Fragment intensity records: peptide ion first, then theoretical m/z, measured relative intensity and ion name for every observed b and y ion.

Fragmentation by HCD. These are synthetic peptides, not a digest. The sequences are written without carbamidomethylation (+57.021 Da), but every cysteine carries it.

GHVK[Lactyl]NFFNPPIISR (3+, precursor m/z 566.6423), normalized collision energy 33
175.119  191 <y1>; 195.088  138 <b2>
247.640  15 <b4(2+)>; 262.151  43 <y2>
293.190  165 <y5(2+)>; 294.156  140 <b3>
304.661  63 <b5(2+)>; 341.716  484 <y6(2+)>
375.235  101 <y3>; 378.195  106 <b6(2+)>
488.319  98 <y4>; 494.272  140 <b4>
585.372  792 <y5>; 608.315  368 <b5>
682.425  1000 <y6>; 755.383  481 <b6>
796.468  388 <y7>; 902.452  124 <b7>
943.536  38 <y8>; 1016.495  108 <b8>

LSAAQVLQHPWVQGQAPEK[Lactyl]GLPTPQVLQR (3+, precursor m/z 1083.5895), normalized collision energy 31
175.119  139 <y1>; 201.123  77 <b2>
272.160  162 <b3>; 303.178  86 <y2>
343.198  42 <b4>; 370.724  49 <y6(2+)>
416.262  64 <y3>; 421.248  15 <y7(2+)>
469.775  39 <y8(2+)>; 471.256  77 <b5>
515.330  46 <y4>; 523.293  33 <b10(2+)>
526.317  27 <y9(2+)>; 570.325  49 <b6>
643.389  4 <y5>; 654.885  6 <y11(2+)>
683.409  18 <b7>; 740.441  288 <y6>
767.933  79 <y13(2+)>; 803.452  194 <y14(2+)>
822.436  47 <b15(2+)>; 841.489  70 <y7>
857.955  48 <b16(2+)>; 906.481  23 <b17(2+)>
938.542  1000 <y8>; 948.526  120 <b9>
960.021  18 <y17(2+)>; 1009.555  51 <y18(2+)>
1045.579  23 <b10>; 1051.626  20 <y9>
1099.571  24 <b20(2+)>; 1108.647  206 <y10>
1151.121  17 <y20(2+)>; 1231.658  56 <b11>
1303.690  12 <b24(2+)>; 1308.763  67 <y11>
1330.727  97 <b12>; 1340.222  32 <y23(2+)>
1437.806  8 <y12>; 1458.785  43 <b13>
1515.807  57 <b14>; 1534.859  146 <y13>
1537.825  5 <b28(2+)>; 1605.896  15 <y14>
1714.902  161 <b16>; 1790.976  29 <y16>

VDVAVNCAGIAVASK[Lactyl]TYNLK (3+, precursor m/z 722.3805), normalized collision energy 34
147.113  180 <y1>; 215.103  316 <b2>
260.197  149 <y2>; 314.171  251 <b3>
374.240  261 <y3>; 385.208  387 <b4>
419.737  39 <y6(2+)>; 463.253  92 <y7(2+)>
484.277  120 <b5>; 498.772  37 <y8(2+)>
537.303  287 <y4>; 598.320  39 <b6>
638.351  432 <y5>; 838.467  260 <y6>
886.409  73 <b9>; 925.499  768 <y7>
996.536  1000 <y8>; 1095.604  340 <y9>
1166.642  458 <y10>; 1279.726  46 <y11>
1336.747  111 <y12>

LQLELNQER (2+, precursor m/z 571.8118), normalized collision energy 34
175.119  228 <y1>; 242.150  379 <b2>
273.635  3 <y4(2+)>; 304.162  32 <y2>
355.234  40 <b3>; 432.220  39 <y3>
484.277  9 <b4>; 546.263  152 <y4>
659.347  290 <y5>; 788.390  391 <y6>
901.474  1000 <y7>; 1029.532  57 <y8>

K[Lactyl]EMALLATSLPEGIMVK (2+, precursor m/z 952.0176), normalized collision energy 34
147.113  167 <y1>; 246.181  80 <y2>
330.166  666 <b2>; 377.222  176 <y3>
461.206  669 <b3>; 532.244  302 <b4>
547.327  216 <y5>; 645.328  124 <b5>
758.412  64 <b6>; 773.423  1000 <y7>
829.431  60 <b15(2+)>; 829.449  60 <b7>
886.507  149 <y8>; 973.539  176 <y9>
1074.586  417 <y10>; 1145.623  490 <y11>
1258.708  344 <y12>; 1371.792  134 <y13>
1442.829  76 <y14>; 1573.869  84 <y15>

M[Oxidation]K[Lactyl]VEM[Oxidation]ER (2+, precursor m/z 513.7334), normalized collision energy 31
175.119  355 <y1>; 304.162  139 <y2>
340.158  65 <y5(2+)>; 348.159  283 <b2>
440.216  94 <y6(2+)>; 447.227  171 <b3>
451.197  234 <y3>; 576.270  11 <b4>
580.240  679 <y4>; 679.308  1000 <y5>
723.305  21 <b5>; 852.348  16 <b6>
879.424  108 <y6>